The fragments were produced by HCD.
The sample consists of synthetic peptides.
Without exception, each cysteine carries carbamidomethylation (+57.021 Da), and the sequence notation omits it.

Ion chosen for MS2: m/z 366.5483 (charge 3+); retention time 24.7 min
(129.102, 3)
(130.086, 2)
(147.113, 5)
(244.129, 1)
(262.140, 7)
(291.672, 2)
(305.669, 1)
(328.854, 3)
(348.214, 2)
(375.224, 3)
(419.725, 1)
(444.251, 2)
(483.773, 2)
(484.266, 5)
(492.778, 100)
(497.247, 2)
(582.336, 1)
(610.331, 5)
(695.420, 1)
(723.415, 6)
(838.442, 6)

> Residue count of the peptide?
9 amino acid residues.

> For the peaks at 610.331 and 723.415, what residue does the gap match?
Gap 113.084: leucine or isoleucine (L/I), residue mass 113.084.

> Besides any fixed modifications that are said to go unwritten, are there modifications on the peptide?
Negative.

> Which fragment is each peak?
y1 +K 147.113
y2 +D 262.140
y3 +L 375.224
y7^2 444.251
y8^2 +P 492.778
y8^3 328.854
b5 610.331
b5^2 305.669
b6 +L 723.415
y1-18 129.102
y1-17 130.086
y2-18 244.129
y8-18^2 483.773
y8-17^2 484.266
a5 582.336
a6 695.420
internal PREN 497.247

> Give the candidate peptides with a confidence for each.
IPRENLLDK (almost certain)